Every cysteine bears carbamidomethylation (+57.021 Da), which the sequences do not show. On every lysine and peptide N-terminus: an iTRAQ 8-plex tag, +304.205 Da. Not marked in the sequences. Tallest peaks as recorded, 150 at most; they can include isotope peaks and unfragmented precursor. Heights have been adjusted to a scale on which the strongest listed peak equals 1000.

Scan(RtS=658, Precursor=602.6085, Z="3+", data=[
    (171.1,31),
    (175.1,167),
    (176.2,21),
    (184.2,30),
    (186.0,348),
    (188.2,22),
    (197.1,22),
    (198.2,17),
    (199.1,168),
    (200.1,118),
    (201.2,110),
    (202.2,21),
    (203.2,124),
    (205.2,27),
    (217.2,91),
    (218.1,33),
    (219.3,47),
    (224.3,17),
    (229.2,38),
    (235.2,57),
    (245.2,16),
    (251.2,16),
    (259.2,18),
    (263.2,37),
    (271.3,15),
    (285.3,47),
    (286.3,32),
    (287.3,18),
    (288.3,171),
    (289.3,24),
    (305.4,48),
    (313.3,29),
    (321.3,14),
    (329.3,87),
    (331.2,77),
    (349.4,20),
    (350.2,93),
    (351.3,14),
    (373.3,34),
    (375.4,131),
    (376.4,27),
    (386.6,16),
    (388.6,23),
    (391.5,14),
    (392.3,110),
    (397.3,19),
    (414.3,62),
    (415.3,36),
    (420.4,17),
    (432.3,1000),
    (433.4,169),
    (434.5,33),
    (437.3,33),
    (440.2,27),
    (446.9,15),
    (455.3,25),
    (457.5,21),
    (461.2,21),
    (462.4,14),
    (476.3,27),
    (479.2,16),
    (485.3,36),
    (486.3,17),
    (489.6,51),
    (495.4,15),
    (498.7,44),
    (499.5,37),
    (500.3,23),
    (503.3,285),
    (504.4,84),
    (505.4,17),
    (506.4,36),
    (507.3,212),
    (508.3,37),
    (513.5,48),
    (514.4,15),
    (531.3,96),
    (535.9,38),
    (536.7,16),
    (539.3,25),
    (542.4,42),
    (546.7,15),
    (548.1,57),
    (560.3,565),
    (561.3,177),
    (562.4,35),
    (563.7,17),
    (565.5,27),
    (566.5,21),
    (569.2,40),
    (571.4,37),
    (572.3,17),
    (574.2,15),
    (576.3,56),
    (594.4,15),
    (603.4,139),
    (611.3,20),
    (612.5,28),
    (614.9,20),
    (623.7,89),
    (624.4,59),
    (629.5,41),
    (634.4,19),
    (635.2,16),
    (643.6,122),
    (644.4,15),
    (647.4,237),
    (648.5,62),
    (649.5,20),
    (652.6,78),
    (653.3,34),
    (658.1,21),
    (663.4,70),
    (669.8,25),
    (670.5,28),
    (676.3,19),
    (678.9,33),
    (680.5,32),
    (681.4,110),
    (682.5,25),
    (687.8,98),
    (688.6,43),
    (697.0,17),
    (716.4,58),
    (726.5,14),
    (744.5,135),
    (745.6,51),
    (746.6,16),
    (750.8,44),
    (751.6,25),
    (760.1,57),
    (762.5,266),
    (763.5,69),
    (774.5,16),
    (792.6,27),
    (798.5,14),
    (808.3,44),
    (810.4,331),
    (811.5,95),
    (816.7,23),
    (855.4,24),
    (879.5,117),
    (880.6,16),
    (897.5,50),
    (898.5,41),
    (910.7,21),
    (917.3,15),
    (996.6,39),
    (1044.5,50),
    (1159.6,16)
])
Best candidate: SDSSESM(+15.99)DSGAGSIR, 99%
Mods: oxidation on M7
Chemical formula: C62[13C]7H116N21[15N]O32S
Mass error: -0.8 ppm
Cleavages seen: 13 of 14
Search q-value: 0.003
Order not shown by the fragments: none
Fragment ions:
  175.1 y1
  288.3 y2
  375.4 y3
  432.3 y4
  503.3 y5
  560.3 y6
  647.4 y7
  762.5 y8
  455.3 y9(2+)
  392.3 b1
  507.3 b2
  681.4 b4
  810.4 b5
  897.5 b6
  1044.5 b7
  623.7 b9(2+)
  687.8 b11(2+)
  414.3 y4-H2O
  485.3 y5-H2O
  542.4 y6-H2O
  663.4 b4-H2O
  879.5 b6-H2O
  643.6 b10-H2O(2+)
  376.4 y3 M+1
  433.4 y4 M+1
  504.4 y5 M+1
  508.3 b2 M+1
  561.3 y6 M+1
  648.5 y7 M+1
  682.5 b4 M+1
  763.5 y8 M+1
  811.5 b5 M+1
  880.6 b6-H2O M+1

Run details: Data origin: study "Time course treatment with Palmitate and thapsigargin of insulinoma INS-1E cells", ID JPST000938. Sample species: Rattus rattus. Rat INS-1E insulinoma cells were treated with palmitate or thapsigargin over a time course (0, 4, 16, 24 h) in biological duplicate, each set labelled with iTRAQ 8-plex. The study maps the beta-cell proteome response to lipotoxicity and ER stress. The sample: material: INS-1E insulinoma cells; strain: INS-1E. enzyme=trypsin. Acquisition: CID on LTQ Orbitrap Velos. Fragments were measured at unit resolution, so match them within 0.5 m/z.